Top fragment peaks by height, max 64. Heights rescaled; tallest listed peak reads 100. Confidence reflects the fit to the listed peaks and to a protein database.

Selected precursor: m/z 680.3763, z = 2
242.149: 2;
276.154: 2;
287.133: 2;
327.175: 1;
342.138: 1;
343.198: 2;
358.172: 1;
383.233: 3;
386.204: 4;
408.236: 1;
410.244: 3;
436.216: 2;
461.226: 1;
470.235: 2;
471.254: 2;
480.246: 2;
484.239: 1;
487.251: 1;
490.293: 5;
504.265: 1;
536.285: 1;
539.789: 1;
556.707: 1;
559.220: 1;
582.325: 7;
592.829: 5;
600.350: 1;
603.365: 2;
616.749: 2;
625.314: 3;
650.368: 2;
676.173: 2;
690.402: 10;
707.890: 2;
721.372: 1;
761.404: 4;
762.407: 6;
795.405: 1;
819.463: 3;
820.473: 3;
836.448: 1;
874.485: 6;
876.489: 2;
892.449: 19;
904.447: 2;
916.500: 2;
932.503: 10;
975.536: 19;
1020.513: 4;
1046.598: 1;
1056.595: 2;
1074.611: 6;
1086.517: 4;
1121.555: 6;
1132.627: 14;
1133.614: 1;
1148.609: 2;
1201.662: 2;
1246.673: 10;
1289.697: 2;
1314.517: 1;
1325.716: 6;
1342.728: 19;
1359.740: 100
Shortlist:
1. INSLNQSIK[hydroxyisobutyryl]EK | probable
2. INSLNQSIKEK[hydroxyisobutyryl] | unlikely
Modified residues: hydroxyisobutyrylation on K9
Formula: C58H102N16O21
Calculated monoisotopic mass: 1358.7405 Da
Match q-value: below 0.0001
Source protein: Armadillo repeat-containing protein 10 (Armc10, Q9D0L7)
Residues: 110-120
Protein's organism: Mus musculus
Observed mass: 1358.738 Da
Labelled peaks under the best match:
276.15 y(2)
410.24 b(4)-H2O
490.29 y(3)
603.37 y(4)
690.40 y(5)
932.50 y(7)
1132.63 y(9)
1246.67 y(10)
1359.74 p

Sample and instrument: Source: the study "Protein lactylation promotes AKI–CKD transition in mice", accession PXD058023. The sample was sourced from Mus musculus. The proteins were cleaved with trypsin. MS/MS acquired on timsTOF Pro. These are deconvoluted peaks, so an ion of higher charge, the precursor included, can appear at its 1+ m/z.